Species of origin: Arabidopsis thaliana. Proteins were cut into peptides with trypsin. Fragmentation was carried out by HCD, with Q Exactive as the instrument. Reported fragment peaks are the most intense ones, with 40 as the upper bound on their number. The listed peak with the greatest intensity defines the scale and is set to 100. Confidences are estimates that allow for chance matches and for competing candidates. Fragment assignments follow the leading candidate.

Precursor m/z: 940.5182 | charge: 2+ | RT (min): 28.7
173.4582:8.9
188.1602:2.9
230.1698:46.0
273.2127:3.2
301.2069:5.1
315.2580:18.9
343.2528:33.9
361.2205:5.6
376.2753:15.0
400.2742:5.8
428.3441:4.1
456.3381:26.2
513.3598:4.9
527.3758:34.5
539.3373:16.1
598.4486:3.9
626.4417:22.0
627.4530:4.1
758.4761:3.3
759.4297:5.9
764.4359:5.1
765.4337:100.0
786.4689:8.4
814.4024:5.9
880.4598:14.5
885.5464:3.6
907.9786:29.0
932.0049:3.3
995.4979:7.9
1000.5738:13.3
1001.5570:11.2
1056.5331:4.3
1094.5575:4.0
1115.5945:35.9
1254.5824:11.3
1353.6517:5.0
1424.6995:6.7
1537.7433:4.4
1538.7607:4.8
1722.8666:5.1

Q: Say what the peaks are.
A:
765.4337	y4
230.1698	whole tag
1115.5945	b8
527.3758	b3
343.2528	b1
456.3381	b2
626.4417	b4
315.2580	a1
539.3373	y2
376.2753	y1
880.4598	y5
1000.5738	b7
1254.5824	y8
786.4689	b5
995.4979	y6
1424.6995	y10
1353.6517	y9
428.3441	a2
1094.5575	y7
598.4486	a4
885.5464	b6
758.4761	a5
932.0049	precursor-NH3^2

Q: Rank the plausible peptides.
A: (tmt)-IIAVC(cam)VDDPEYK(tmt) - high, 99%

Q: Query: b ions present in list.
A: b1, b2, b3, b4, b5, b6, b7 and b8.

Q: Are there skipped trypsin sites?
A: The peptide contains none.

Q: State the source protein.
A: Soluble inorganic pyrophosphatase 5 (PPA5, O82597), residues 142 to 153 (other genes whose proteins hold it: 4).

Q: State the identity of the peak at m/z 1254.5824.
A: Ion: y8. m/z: 1254.5824. Corresponds to the last 8 residues (CVDDPEYK), charge 1+.